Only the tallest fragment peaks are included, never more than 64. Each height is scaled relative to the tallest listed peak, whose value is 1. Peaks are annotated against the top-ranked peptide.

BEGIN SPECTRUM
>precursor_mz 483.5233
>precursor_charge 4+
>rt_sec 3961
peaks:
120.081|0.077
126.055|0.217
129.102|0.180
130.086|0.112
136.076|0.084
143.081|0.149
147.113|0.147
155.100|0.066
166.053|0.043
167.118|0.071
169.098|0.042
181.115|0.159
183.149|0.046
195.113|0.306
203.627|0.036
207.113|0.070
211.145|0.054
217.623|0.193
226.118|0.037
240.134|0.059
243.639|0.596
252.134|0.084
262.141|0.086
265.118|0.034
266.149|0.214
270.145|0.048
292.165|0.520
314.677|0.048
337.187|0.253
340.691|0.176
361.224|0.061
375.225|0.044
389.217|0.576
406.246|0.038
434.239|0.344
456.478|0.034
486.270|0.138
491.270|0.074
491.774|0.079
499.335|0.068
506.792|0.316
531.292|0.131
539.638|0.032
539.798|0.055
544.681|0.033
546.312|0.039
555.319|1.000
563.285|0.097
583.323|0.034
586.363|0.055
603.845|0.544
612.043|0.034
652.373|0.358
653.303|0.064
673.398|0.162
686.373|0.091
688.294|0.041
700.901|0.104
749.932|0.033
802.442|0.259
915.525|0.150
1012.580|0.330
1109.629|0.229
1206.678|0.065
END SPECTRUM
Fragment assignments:
ion	m/z
y1 +K	147.113
y4 +PRV	499.335
y4+++	167.118
y5 +S	586.363
y6 +S	673.398
y7 +E	802.442
y8 +L	915.525
y9 +P	1012.580
y9++	506.792
y10 +P	1109.629
y10++	555.319
y11 +P	1206.678
y11++	603.845
y12++ +P	652.373
y13++ +P	700.901
b2 +AA	143.081
b3 +P	240.134
b4 +P	337.187
b5 +P	434.239
b6 +P	531.292
y1-H2O	129.102
y1-NH3	130.086
y10-H2O++	546.312
a5	406.246
int. AP	169.098
int. PL-CO	183.149
int. PP	195.113
int. PL	211.145
int. APP	266.149
int. PPP	292.165
int. PPPP	389.217
int. PPPPP	486.270
int. PPPPPP	583.323
Peptide: AAPPPPPPPPPLESSPRVK
Confidence in the match: firm
Mods: none
Monoisotopic mass: 1930.0676 Da
Mass error: -1.8 ppm
Matched intensity: 72%
Bond coverage: 15 of 18
Observed mass: 1930.064 Da

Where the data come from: The digestion used trypsin. Data were collected with HCD fragmentation on Orbitrap Exploris 480.